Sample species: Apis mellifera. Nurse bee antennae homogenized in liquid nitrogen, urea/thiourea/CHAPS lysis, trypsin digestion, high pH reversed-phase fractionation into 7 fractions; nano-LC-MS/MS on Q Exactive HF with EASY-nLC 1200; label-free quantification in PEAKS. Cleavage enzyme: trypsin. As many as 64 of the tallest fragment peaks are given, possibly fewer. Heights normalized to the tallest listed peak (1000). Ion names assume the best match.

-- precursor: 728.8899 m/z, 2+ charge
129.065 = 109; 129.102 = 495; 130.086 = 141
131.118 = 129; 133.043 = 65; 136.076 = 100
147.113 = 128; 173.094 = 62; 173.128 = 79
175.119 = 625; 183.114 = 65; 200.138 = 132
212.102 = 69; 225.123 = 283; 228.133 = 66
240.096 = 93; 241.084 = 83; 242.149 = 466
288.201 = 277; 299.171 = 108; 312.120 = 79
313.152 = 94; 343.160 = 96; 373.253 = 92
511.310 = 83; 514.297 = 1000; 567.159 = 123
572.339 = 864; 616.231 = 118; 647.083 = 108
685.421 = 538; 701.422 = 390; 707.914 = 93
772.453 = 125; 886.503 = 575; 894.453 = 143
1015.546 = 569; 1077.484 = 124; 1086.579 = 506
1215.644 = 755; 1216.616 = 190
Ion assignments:
* 175.119 = y(1)
* 200.138 = int(NL-CO)
* 225.123 = b(2)-NH3
* 228.133 = int(NL)
* 242.149 = b(2)
* 373.253 = y(3)
* 701.422 = y(6)
* 772.453 = y(7)
* 886.503 = y(8)
* 1015.546 = y(9)
* 1086.579 = y(10)
* 1215.644 = y(11)
Peptide call: LQEAENATNLVVR
Estimated probability: 99%
Close rivals: none in contention
Modified residues: none | Elemental formula: C61H105N19O22 | Error: -2.0 ppm | Share of listed intensity explained: 45% | Protein match: Heparan-alpha-glucosaminide N-acetyltransferase isoform X1 (551314, A0A7M7R9F8) | Location: 163-175 | Order taken from the database: L1-Q2, T8-L10